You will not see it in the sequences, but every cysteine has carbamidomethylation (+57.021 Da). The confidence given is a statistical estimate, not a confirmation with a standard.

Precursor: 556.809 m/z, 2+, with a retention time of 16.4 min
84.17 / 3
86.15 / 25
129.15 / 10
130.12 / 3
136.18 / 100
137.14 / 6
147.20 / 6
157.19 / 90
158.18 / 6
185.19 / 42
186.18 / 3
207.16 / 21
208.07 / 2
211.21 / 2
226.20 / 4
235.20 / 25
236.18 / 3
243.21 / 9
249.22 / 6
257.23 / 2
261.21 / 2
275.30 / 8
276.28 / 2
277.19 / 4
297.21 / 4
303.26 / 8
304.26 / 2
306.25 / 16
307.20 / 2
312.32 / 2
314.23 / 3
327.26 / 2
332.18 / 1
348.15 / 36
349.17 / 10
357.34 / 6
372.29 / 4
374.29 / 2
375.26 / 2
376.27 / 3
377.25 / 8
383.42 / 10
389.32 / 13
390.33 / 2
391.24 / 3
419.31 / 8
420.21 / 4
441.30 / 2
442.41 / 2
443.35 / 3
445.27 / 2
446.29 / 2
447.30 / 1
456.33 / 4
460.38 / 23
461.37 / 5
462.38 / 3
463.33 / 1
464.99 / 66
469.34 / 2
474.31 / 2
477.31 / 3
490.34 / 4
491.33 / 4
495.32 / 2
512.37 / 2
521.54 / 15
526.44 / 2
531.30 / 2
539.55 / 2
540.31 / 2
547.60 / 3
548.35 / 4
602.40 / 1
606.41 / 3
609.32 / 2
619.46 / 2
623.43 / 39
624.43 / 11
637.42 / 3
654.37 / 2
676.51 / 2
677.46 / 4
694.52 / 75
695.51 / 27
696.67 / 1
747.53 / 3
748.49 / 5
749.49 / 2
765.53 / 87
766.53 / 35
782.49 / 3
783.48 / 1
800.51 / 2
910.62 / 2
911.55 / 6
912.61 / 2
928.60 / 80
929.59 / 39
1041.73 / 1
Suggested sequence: ALYAAYANKK
Estimated confidence: 99%
Alternatives: none
Molecular formula: C52H81N13O14
Share of listed intensity explained: 78%
Cleavages seen: 9 of 9
Source protein: Calmodulin (CAM2, S8F4K2)
Residues: 60-69
Stretches of unproven order: none
Fragment assignments: 147.20 y1; 275.30 y2; 389.32 y3; 460.38 y4; 623.43 y5; 694.52 y6; 765.53 y7; 383.42 y7++; 928.60 y8; 464.99 y8++; 521.54 y9++; 185.19 b2; 419.31 b4; 490.34 b5; 129.15 y1-H2O; 372.29 y3-NH3; 443.35 y4-NH3; 606.41 y5-NH3; 677.46 y6-NH3; 747.53 y7-H2O; 748.49 y7-NH3; 911.55 y8-NH3; 157.19 a2; 391.24 a4; 348.15 b3 or y6++; 86.15 Imm-L/I; 136.18 Imm-Y; 390.33 y3 isotope; 461.37 y4 isotope; 624.43 y5 isotope; 695.51 y6 isotope; 749.49 y7-NH3 isotope; 766.53 y7 isotope; 912.61 y8-NH3 isotope; 929.59 y8 isotope

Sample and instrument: Organism(s): Toxoplasma gondii. Peptides were produced with trypsin as the protease. MS instrument: Orbitrap Eclipse. The fragment scans are low resolution (about ±0.5 m/z).